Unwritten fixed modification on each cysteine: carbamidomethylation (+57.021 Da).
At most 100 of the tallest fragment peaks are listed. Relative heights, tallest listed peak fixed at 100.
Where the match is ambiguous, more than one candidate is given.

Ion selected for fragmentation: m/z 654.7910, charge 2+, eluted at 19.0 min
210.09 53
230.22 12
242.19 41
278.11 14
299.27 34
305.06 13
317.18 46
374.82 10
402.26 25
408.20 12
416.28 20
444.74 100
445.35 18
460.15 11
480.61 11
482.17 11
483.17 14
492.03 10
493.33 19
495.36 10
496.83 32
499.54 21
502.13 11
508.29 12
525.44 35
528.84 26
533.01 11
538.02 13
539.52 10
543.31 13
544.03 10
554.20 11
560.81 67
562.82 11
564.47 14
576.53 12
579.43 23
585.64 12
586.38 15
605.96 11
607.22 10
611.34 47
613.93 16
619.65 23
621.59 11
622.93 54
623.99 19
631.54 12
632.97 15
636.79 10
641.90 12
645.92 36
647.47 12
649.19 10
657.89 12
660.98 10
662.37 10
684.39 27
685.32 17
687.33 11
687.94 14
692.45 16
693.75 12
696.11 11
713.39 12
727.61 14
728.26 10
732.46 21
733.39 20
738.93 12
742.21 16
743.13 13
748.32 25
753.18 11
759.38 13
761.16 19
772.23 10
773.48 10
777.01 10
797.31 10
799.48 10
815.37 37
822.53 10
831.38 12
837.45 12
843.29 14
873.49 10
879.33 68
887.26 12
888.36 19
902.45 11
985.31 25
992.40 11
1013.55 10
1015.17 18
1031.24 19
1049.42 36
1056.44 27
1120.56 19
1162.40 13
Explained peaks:
- y2, 278.11
- y6, 732.46
- y7, 879.33
- y8, 992.40
- y8^2, 496.83
- y9, 1049.42
- y9^2, 525.44
- y10, 1120.56
- y10^2, 560.81
- y11^2, 611.34
- b4, 317.18
- b9, 902.45
- b11, 1162.40
- b3-H2O, 242.19
- b4-H2O, 299.27
- a5, 402.26
- precursor-H2O^2, 645.92
Best hit: STAGIM[+15.9949]HMGEMK
Conf.: 0.55
Alternative assignments: STAGIMHM[+15.9949]GEMK (prob. 0.40)
Localization is not certain.
Protein match: Myosin-3 (myo-3, P12844) | Precursor neutral mass: 1307.567 Da

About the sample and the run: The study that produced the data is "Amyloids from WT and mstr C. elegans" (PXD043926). The sample originates from Caenorhabditis elegans. Sample conditions: strain: N2; genotype: wild type; material: whole worms; time: young adult; extract: amyloid enrichment (water-recovered, NaCl-precipitated insoluble fraction). The peptides result from digestion with trypsin. Spectra from Orbitrap Fusion Lumos, fragmentation method HCD. Fragment m/z values are accurate only to about 0.5.